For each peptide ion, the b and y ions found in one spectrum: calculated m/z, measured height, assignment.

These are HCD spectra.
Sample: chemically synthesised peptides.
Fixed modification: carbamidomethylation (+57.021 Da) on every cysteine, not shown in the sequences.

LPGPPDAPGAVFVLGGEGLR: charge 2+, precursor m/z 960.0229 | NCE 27
175.119 80 "y1"
211.144 130 "b2"
268.166 30 "b3"
345.224 130 "y3"
365.218 60 "b4"
531.289 60 "y5"
577.298 260 "b6"
588.310 170 "y6"
636.359 50 "y13^2"
648.335 430 "b7"
671.878 30 "y14^2"
701.394 140 "y7"
777.917 60 "y16^2"
800.462 70 "y8"
802.409 20 "b9"
826.444 950 "y17^2"
854.954 810 "y18^2"
873.446 30 "b10"
903.481 1000 "y19^2"
947.531 170 "y9"
972.515 70 "b11"
1046.599 100 "y10"
1117.636 40 "y11"
1119.583 30 "b12"
1174.658 50 "y12"
1218.652 40 "b13"
1271.711 940 "y13"
1331.736 30 "b14"
1342.748 310 "y14"
1457.775 50 "y15"
1554.828 260 "y16"
1651.880 30 "y17"
1708.902 180 "y18"

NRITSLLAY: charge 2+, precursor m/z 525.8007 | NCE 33
182.081 690 "y1"
253.118 340 "y2"
271.151 20 "b2"
343.203 40 "b6^2"
366.202 10 "y3"
384.235 10 "b3"
399.745 20 "b7^2"
485.283 20 "b4"
572.315 160 "b5"
685.399 1000 "b6"
798.483 880 "b7"
869.520 450 "b8"

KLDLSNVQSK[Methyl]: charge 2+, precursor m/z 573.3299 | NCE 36
161.128 70 "y1"
242.186 70 "b2"
248.160 160 "y2"
357.213 100 "b3"
376.219 230 "y3"
475.287 100 "y4"
589.330 140 "y5"
671.372 10 "b6"
676.362 440 "y6"
770.441 30 "b7"
789.446 390 "y7"
904.473 1000 "y8"
1017.557 530 "y9"

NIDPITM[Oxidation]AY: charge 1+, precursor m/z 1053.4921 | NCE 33
182.081 30 "y1"
228.134 360 "b2"
253.118 50 "y2"
343.161 480 "b3"
400.154 310 "y3"
440.214 480 "b4"
501.201 680 "y4"
553.298 140 "b5"
614.285 30 "y5"
654.346 150 "b6"
711.338 1000 "y6"
801.381 130 "b7"
826.365 70 "y7"

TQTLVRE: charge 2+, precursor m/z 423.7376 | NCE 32
230.114 230 "b2"
258.661 20 "y4^2"
304.162 90 "y2"
331.161 20 "b3"
403.230 180 "y3"
516.314 230 "y4"
617.362 1000 "y5"
745.420 50 "y6"

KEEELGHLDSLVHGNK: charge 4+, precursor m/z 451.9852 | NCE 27
147.113 312 "y1"
228.122 625 "y4^2"
261.156 62 "y2"
277.656 188 "y5^2"
318.177 500 "y3"
373.868 375 "y10^3"
377.714 250 "y7^2"
392.876 125 "y11^3"
412.201 375 "b7^2"
430.570 188 "y12^3"
435.227 312 "y8^2"
455.236 812 "y4"
491.769 500 "y9^2"
496.588 125 "b13^3"
515.595 62 "b14^3"
516.230 188 "b4"
516.599 125 "y14^3"
526.256 250 "b9^2"
553.609 1000 "b15^3"
559.613 438 "y15^3"
560.299 250 "y10^2"
569.772 687 "b10^2"
588.810 312 "y11^2"
626.314 438 "b11^2"
645.352 125 "y12^2"
675.849 188 "b12^2"
686.336 188 "b6"
709.873 188 "y13^2"
754.421 125 "y7"
823.394 125 "b7"
869.448 125 "y8"

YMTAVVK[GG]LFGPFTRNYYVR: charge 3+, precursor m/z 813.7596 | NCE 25
175.119 50 "y1"
295.111 170 "b2"
396.159 90 "b3"
467.196 60 "b4"
566.264 60 "b5"
608.317 120 "y9^2"
636.828 230 "y10^2"
665.333 30 "b6"
710.362 170 "y11^2"
766.904 170 "y12^2"
785.410 30 "b13^2"
887.973 380 "y13^2"
907.471 20 "b7"
937.507 770 "y14^2"
987.041 450 "y15^2"
1020.555 30 "b8"
1022.560 420 "y16^2"
1073.084 1000 "y17^2"
1138.604 90 "y18^2"

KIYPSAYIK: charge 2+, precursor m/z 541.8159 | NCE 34
147.113 265 "y1"
242.186 132 "b2"
260.197 162 "y2"
339.695 59 "y6^2"
405.250 118 "b3"
421.226 29 "y7^2"
423.260 176 "y3"
494.297 103 "y4"
581.329 103 "y5"
660.372 191 "b6"
678.382 955 "y6"
823.435 235 "b7"
841.445 1000 "y7"
936.519 44 "b8"
954.529 250 "y8"

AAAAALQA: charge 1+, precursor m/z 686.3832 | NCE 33
143.081 120 "b2"
214.119 570 "b3"
218.114 200 "y2"
285.156 1000 "b4"
331.198 120 "y3"
356.193 900 "b5"
402.235 20 "y4"
469.277 230 "b6"
473.272 10 "y5"
597.336 20 "b7"

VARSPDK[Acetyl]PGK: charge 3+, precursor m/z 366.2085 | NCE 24
147.113 30 "y1"
151.097 40 "y3^2"
171.113 20 "b2"
204.134 50 "y2"
301.187 250 "y3"
313.666 20 "b6^2"
342.190 10 "y6^2"
398.719 30 "b7^2"
414.246 20 "b4"
463.756 140 "y8^2"
471.293 70 "y4"
499.275 1000 "y9^2"
586.320 20 "y5"
626.326 50 "b6"
796.431 20 "b7"

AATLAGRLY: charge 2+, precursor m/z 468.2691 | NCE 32
143.081 200 "b2"
182.081 60 "y1"
244.129 270 "b3"
295.165 30 "y2"
346.708 50 "y6^2"
357.213 30 "b4"
451.266 10 "y3"
508.288 370 "y4"
579.325 1000 "y5"
641.373 20 "b7"
692.409 280 "y6"
793.457 170 "y7"
864.494 20 "y8"

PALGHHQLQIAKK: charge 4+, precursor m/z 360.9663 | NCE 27
147.113 270 "y1"
169.097 250 "b2"
173.626 30 "y3^2"
230.168 40 "y4^2"
238.634 40 "b5^2"
247.798 40 "b7^3"
275.208 270 "y2"
282.181 50 "b3"
285.493 40 "b8^3"
307.164 170 "b6^2"
322.535 100 "y8^3"
328.179 100 "b9^3"
339.203 50 "b4"
346.245 580 "y3"
350.739 20 "y6^2"
368.221 20 "y9^3"
371.193 1000 "b7^2"
387.228 40 "y10^3"
424.923 110 "y11^3"
427.735 440 "b8^2"
448.602 100 "y12^3"
459.329 370 "y4"
476.262 160 "b5"
491.764 230 "b9^2"
548.307 10 "b10^2"
551.828 40 "y9^2"
580.338 180 "y10^2"
587.388 70 "y5"
613.320 100 "b6"
636.880 30 "y11^2"
700.472 30 "y6"
741.379 50 "b7"
828.530 20 "y7"
854.463 40 "b8"
965.589 40 "y8"
982.522 10 "b9"